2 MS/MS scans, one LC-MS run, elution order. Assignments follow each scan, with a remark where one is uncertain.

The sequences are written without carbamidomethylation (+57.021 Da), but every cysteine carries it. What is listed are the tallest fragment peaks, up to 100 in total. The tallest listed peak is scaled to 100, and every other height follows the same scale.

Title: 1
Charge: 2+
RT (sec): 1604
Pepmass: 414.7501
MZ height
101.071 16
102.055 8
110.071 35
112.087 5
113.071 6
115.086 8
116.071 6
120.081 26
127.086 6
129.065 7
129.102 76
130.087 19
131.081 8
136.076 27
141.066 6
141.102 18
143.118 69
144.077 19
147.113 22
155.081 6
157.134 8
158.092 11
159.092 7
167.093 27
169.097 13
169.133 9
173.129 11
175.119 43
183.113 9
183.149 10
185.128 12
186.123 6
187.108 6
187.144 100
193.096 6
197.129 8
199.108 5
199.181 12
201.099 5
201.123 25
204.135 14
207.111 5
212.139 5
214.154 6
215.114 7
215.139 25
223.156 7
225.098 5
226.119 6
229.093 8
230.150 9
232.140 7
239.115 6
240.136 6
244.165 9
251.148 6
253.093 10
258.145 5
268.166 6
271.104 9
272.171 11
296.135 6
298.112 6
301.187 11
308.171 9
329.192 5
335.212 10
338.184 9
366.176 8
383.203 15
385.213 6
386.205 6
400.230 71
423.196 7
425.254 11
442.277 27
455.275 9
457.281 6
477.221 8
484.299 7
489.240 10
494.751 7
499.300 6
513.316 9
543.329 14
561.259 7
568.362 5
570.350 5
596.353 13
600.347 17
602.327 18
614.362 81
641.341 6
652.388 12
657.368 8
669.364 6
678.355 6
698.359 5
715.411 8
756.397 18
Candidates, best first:
1. TLATPAVR (low, 60%)
2. LTTAPLGR (very low, 5%)
Another sequence also explains some of the peaks.
Annotated peaks, assuming the first: {"imm. R-NH3": 112.087, "y(1)-NH3": 158.092, "y(1)": 175.119, "a(2)": 187.144, "b(2)-H2O": 197.129, "b(2)": 215.139, "b(3)-H2O": 268.166, "y(4)-NH3": 425.254, "y(4)": 442.277, "y(5)": 543.329, "y(6)-H2O": 596.353, "y(6)": 614.362}

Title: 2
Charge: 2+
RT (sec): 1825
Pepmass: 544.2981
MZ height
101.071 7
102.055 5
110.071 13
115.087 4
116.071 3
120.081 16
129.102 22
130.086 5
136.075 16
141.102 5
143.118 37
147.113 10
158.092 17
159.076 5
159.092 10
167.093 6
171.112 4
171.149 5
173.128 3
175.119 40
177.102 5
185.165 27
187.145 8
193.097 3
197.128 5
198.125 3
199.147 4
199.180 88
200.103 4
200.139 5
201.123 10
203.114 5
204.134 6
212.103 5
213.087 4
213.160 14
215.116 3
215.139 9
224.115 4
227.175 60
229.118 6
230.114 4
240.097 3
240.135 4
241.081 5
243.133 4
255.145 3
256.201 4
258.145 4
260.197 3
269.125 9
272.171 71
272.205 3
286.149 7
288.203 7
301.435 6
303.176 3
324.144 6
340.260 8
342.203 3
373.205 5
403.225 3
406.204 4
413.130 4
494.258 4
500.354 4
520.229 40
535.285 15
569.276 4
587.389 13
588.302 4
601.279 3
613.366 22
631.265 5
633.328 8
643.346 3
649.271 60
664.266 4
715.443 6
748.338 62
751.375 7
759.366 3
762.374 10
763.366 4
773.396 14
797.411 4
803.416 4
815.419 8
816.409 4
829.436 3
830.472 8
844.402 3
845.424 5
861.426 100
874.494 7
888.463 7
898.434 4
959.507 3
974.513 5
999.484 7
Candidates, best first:
1. LIIVEGCQR (high, 98%)
Annotated peaks: {"imm. Q": 101.071, "imm. E": 102.055, "y(1)-NH3": 158.092, "y(1)": 175.119, "int. IV-CO": 185.165, "a(2)": 199.180, "int. VE-CO": 201.123, "int. IV": 213.160, "b(2)": 227.175, "int. VE": 229.118, "y(2)-NH3": 286.149, "y(2)": 303.176, "b(3)": 340.260, "int. IVE": 342.203, "y(4)": 520.229, "y(5)-H2O": 631.265, "y(5)": 649.271, "y(6)": 748.338, "y(7)-NH3": 844.402, "y(7)": 861.426, "y(8)": 974.513}

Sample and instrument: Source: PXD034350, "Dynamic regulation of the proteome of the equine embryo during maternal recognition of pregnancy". Sample organism: Equus caballus. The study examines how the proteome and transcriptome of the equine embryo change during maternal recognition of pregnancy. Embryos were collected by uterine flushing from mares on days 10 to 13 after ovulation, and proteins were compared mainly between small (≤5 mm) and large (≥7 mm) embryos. Enzymatic digestion was performed using trypsin. Data were collected with HCD fragmentation on Q Exactive HF.